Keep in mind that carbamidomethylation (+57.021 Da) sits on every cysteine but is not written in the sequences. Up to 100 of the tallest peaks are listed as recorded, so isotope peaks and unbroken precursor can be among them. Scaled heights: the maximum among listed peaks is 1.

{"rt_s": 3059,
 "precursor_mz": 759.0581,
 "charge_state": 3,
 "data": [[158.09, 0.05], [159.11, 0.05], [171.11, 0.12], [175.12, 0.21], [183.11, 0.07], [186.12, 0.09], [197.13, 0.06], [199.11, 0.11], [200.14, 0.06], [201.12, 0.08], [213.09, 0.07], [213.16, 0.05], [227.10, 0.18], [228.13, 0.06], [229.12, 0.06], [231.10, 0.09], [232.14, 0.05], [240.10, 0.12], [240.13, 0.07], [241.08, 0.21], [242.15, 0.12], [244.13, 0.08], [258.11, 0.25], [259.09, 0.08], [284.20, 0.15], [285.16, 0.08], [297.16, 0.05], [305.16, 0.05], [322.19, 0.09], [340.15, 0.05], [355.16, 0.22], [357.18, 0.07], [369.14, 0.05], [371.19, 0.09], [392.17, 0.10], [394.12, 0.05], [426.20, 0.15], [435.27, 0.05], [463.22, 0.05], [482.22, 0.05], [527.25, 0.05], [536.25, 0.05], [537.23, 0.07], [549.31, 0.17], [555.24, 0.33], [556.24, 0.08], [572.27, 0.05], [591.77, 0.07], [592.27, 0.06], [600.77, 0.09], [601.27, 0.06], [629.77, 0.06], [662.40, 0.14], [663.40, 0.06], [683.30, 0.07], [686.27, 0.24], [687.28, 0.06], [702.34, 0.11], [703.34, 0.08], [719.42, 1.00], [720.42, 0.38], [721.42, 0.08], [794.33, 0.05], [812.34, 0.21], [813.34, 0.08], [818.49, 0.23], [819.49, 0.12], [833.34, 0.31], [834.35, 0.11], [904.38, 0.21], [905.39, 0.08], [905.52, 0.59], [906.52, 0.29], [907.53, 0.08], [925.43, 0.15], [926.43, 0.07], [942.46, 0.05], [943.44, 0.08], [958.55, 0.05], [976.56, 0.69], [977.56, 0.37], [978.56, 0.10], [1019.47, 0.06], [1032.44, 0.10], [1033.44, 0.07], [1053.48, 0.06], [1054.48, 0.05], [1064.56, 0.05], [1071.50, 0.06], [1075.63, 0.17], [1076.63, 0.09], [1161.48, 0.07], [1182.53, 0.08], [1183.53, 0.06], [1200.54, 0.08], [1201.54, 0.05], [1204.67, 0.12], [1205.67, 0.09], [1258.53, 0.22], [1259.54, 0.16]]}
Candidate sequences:
#1 EEGKEQELQEVASVGINLFR (0.99)
Molecular formula: C98H159N27O35
Theoretical neutral mass: 2274.1492 Da
Precursor mass error: +1.4 ppm
Matched intensity: 71%
Bond coverage: 13 of 19
Species: Aliivibrio salmonicida
Observed mass: 2274.152 Da
Marked peaks:
- 158.09: y1-17
- 175.12: y1
- 186.12: GK internal
- 200.14: IN-28 internal
- 201.12: EV-28 internal
- 228.13: IN internal
- 229.12: EV internal
- 231.10: a2
- 240.10: EQ-18 internal
- 241.08: b2-18
- 242.15: LQ internal
- 244.13: SVG internal
- 258.11: EQ internal
- 259.09: b2
- 285.16: GIN internal
- 305.16: y2-17
- 322.19: y2
- 357.18: QEV internal
- 371.19: QEL internal
- 426.20: b4-18
- 435.27: y3
- 463.22: b8-18^2
- 527.25: b9-18^2
- 536.25: b9^2
- 549.31: y4
- 555.24: b5-18
- 556.24: b5-18+i
- 591.77: b10-18^2
- 592.27: b10-18^2+i
- 600.77: b10^2
- 601.27: b10^2+i
- 662.40: y5
- 663.40: y5+i
- 683.30: b6-18
- 719.42: y6
- 720.42: y6+i
- 721.42: y6+2i
- 812.34: b7-18
- 813.34: b7-18+i
- 818.49: y7
- 819.49: y7+i
- 905.52: y8
- 906.52: y8+i
- 907.53: y8+2i
- 925.43: b8-18
- 926.43: b8-18+i
- 943.44: b8
- 958.55: y9-18
- 976.56: y9
- 977.56: y9+i
- 978.56: y9+2i
- 1053.48: b9-18
- 1054.48: b9-18+i
- 1064.56: y19-18^2
- 1071.50: b9
- 1075.63: y10
- 1076.63: y10+i
- 1182.53: b10-18
- 1183.53: b10-18+i
- 1200.54: b10
- 1201.54: b10+i
- 1204.67: y11
- 1205.67: y11+i
Probable second peptide in the scan: GLLAGDYDDVPEQAFMYCGR (3+, m/z 759.67): b2 171.11, y2 232.14, b3 284.20, y3 392.17, y5 686.27, y6 833.34, y7 904.38, b10 1019.47, y8 1032.44, y9 1161.48, y10 1258.53

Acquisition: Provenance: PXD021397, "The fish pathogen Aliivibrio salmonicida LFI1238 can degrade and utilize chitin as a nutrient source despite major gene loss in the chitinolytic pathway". Source species: Aliivibrio salmonicida LFI1238. The sample: strain: LFI1238; medium: minimal medium with 1% beta-chitin as sole carbon source; time: mid-exponential phase. The peptides result from digestion with trypsin. Tandem mass spectra were obtained on Q Exactive by means of HCD fragmentation.